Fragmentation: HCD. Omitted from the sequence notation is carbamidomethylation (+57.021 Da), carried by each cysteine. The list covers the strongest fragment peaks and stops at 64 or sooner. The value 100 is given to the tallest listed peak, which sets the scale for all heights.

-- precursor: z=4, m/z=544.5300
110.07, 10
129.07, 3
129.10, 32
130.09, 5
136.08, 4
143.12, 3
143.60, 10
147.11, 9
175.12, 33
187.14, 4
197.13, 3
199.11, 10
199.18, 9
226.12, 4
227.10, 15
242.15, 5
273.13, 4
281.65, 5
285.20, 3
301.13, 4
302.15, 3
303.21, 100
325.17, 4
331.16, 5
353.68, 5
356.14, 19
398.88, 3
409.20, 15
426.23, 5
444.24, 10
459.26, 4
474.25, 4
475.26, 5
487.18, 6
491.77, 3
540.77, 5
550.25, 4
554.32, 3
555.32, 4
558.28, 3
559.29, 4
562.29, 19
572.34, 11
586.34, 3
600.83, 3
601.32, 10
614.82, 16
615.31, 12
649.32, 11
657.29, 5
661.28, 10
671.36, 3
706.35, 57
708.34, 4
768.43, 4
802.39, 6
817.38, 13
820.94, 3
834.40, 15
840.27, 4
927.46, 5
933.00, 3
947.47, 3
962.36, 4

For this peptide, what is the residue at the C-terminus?
That is arginine (R).

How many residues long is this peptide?
Its length is 20 residues.

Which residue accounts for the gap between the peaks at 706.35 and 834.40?
Peak-to-peak difference 128.05; matches glutamine (Q), residue mass 128.06.

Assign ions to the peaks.
175.12 = y1 +R, 303.21 = y2 +K, 475.26 = y4 +GD, 562.29 = y5 +S, 281.65 = y5++, 649.32 = y6 +S, 325.17 = y6++, 706.35 = y7 +G, 353.68 = y7++, 834.40 = y8 +Q, 474.25 = y9++ +L, 802.39 = y15++, 331.16 = b3 +KSD, 459.26 = b4 +K, 572.34 = b5 +L, 927.46 = b8 +PEE, 558.28 = b10++ +MG, 614.82 = b11++ +L, 671.36 = b12++ +L, 285.20 = y2-H2O, 143.60 = y2-NH3++, 273.13 = y5-NH3++, 817.38 = y8-NH3, 409.20 = y8-NH3++, 199.11 = b2-NH3, 554.32 = b5-H2O, 227.10 = int(PE), 242.15 = int(LQ), 302.15 = int(MGL), 356.14 = int(PEE), 444.24 = int(SDKL), 487.18 = int(PEEM), 657.29 = int(PEEMGL)

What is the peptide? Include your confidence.
KSDKLPEEMGLLQGSSGDKR
Estimated confidence: almost certain, 99%
Competing matches: -

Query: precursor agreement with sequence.
The m/z should be 544.5323 in theory, so the error is -4.2 ppm.

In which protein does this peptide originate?
Cell surface glycoprotein MUC18 (MCAM, P43121), residues 613 to 632.